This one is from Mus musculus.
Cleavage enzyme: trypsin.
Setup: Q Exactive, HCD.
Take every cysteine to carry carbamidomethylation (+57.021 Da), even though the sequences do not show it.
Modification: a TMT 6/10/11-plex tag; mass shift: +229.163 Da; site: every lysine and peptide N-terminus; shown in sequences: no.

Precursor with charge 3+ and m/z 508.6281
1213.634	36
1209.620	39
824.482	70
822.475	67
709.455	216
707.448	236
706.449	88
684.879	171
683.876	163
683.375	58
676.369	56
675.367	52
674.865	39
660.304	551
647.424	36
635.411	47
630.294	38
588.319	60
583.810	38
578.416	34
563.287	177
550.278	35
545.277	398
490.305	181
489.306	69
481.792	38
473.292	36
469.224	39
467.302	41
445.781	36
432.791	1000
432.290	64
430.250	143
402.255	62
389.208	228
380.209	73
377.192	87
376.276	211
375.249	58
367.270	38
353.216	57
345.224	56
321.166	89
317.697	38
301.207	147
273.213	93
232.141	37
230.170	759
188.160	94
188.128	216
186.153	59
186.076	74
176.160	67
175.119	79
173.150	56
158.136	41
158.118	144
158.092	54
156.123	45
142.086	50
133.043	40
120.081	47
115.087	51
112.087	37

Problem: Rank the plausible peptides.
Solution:
1. AEDDMKK 99%

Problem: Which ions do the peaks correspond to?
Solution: 230.17 is intact tag, 273.21 is a1, 301.21 is b1, 367.27 is y2^2, 376.28 is y1, 402.26 is a2, 430.25 is b2, 432.79 is y3^2, 481.79 is y4-17^2, 490.31 is y4^2, 545.28 is b3, 660.30 is b4

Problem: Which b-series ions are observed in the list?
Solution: b1, b2, b3 and b4.

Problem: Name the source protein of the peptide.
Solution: Troponin T, fast skeletal muscle (Tnnt3, Q9QZ47), residues 151 to 157.